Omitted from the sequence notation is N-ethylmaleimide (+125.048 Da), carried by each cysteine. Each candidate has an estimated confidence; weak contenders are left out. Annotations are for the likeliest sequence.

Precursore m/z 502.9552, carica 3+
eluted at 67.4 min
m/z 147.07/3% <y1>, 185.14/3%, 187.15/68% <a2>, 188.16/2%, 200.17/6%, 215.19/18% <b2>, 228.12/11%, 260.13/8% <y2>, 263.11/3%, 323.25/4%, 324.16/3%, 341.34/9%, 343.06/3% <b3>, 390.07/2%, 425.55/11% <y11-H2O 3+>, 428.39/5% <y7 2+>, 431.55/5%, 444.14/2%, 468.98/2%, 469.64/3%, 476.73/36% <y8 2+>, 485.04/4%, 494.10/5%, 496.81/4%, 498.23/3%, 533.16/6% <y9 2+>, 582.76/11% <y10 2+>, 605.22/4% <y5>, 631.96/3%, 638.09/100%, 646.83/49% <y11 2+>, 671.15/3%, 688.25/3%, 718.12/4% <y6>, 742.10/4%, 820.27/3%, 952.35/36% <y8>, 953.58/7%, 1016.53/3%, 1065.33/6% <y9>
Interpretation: TIQVIPHITDEIK [0.99]
Modifications: none; Elemental formula: C68H115N17O21; Calculated monoisotopic mass: 1505.8453 Da; Mass error: -1.0 ppm; Matched intensity: 58%; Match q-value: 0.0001; Measured neutral mass: 1505.844 Da; Order taken from the database: T1-I2, T9-E11

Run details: Proteins were proteolysed with trypsin. Instrument: Orbitrap Fusion Lumos, HCD. Expect fragment mass errors of up to 0.5 m/z.